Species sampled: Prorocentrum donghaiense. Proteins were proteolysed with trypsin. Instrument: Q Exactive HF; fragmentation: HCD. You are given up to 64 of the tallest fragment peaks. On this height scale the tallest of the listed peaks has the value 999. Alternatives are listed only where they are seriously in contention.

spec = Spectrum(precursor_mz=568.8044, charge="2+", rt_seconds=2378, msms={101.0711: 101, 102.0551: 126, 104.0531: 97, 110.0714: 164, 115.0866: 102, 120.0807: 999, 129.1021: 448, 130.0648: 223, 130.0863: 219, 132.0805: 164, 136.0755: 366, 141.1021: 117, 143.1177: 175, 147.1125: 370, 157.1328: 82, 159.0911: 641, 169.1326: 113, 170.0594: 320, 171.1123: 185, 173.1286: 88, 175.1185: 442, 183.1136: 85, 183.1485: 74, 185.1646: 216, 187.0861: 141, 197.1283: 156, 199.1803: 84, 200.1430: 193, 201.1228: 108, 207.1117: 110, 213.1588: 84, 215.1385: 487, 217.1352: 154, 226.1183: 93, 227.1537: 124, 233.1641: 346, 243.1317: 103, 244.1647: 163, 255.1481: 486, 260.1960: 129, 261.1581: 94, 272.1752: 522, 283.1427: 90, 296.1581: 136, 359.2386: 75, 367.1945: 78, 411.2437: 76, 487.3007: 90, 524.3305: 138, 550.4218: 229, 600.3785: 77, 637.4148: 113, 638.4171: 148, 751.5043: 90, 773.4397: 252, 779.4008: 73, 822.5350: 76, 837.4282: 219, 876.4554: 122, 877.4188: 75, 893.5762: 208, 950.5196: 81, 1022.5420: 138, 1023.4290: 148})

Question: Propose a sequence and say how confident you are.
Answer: WLTDM[Oxidation]TLLK, probability 99%

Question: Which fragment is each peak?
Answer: 104.0531 [Imm-M]; 129.1021 [y1-18]; 130.0863 [y1-17]; 147.1125 [y1]; 159.0911 [Imm-W]; 260.1960 [y2]; 272.1752 [a2]; 773.4397 [y7-64]; 837.4282 [y7]; 950.5196 [y8]

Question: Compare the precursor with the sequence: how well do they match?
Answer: Against the calculated m/z of 568.8046, the error is -0.4 ppm.

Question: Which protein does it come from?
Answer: Alpha-1,4 glucan phosphorylase (PCOR1329_LOCUS20764, A0ABN9RHF7, Prorocentrum cordatum), residues 511 to 519.

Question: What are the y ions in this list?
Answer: y1, y2, y7 and y8.

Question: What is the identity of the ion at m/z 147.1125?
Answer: The ion y1 accounts for m/z 147.1125: the last residue (K), charge 1+.